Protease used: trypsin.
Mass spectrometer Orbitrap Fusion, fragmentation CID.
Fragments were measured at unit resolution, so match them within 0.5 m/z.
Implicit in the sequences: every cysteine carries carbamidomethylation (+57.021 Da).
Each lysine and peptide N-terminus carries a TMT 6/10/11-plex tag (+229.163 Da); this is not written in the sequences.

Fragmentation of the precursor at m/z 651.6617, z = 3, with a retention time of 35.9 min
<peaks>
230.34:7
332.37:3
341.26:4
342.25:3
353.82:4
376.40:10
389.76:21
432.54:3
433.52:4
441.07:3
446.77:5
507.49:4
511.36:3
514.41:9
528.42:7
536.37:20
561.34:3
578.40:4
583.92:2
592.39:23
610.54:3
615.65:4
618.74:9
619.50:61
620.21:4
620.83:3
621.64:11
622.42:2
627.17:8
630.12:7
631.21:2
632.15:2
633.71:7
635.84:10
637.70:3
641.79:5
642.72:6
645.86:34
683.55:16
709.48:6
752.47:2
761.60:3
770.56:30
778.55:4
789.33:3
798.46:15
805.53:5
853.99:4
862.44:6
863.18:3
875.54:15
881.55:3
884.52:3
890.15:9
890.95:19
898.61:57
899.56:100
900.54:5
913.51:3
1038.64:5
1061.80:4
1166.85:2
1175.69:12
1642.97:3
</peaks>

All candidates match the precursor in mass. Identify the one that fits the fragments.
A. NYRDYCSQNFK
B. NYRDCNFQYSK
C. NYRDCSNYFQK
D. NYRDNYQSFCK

The answer is D.

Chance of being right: 99%
Fragment ions: 376.40 -> y1+, 536.37 -> y2+, 683.55 -> y3+, 770.56 -> y4+, 898.61 -> y5+, 1175.69 -> y7+, 805.53 -> y10++, 507.49 -> b2+, 332.37 -> b3++, 778.55 -> b4+, 389.76 -> b4++, 446.77 -> b5++, 528.42 -> b6++, 592.39 -> b7++, 635.84 -> b8++, 709.48 -> b9++, 752.47 -> y4-H2O+, 881.55 -> y5-NH3+, 875.54 -> b5-NH3+, 1038.64 -> b6-NH3+, 627.17 -> b8-H2O++